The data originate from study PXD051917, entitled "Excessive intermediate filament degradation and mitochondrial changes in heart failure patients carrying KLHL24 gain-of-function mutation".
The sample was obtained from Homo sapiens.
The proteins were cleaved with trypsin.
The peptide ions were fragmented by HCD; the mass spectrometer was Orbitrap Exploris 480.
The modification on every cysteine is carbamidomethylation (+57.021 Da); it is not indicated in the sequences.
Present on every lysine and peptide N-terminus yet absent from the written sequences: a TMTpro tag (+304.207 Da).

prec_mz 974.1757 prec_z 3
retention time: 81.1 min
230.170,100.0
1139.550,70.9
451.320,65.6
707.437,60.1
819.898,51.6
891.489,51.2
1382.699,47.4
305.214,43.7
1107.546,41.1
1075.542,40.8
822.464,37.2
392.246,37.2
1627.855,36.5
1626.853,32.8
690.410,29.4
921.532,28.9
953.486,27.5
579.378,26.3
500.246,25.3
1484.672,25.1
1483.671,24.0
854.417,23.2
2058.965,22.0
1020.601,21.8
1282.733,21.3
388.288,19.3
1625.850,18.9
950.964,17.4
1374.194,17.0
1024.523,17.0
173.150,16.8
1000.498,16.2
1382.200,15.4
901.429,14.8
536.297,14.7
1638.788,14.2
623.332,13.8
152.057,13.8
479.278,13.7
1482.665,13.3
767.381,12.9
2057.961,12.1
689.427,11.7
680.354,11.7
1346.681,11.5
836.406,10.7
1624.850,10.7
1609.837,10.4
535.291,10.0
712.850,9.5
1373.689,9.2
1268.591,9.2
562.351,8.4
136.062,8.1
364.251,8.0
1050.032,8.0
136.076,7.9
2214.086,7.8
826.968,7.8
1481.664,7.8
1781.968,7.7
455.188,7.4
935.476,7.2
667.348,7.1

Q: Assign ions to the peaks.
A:
136.08: imm. Y
305.21: intact tag
364.25: a1
392.25: b1
451.32: y1
479.28: b2
500.25: internal-DERV
536.30: b3
562.35: y2-17
579.38: y2
623.33: b4
680.35: b5
689.43: y3-18
690.41: y3-17
707.44: y3
712.85: b12(2+)
767.38: b6
819.90: b14(2+)
822.46: y4
826.97: y11(2+)
836.41: b7-18
854.42: b7
891.49: y12(2+)
901.43: b15(2+)
921.53: y5
935.48: b8-18
950.96: b16(2+)
953.49: b8
1000.50: b17(2+)
1020.60: y6
1024.52: b9
1050.03: b18(2+)
1107.55: b19(2+)
1139.55: b10
1268.59: b11
1282.73: y8
1638.79: b14
1781.97: y12
2214.09: b19

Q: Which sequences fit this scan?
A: SSGSGSSVADERVDYVVVDQQK (secure, 99%)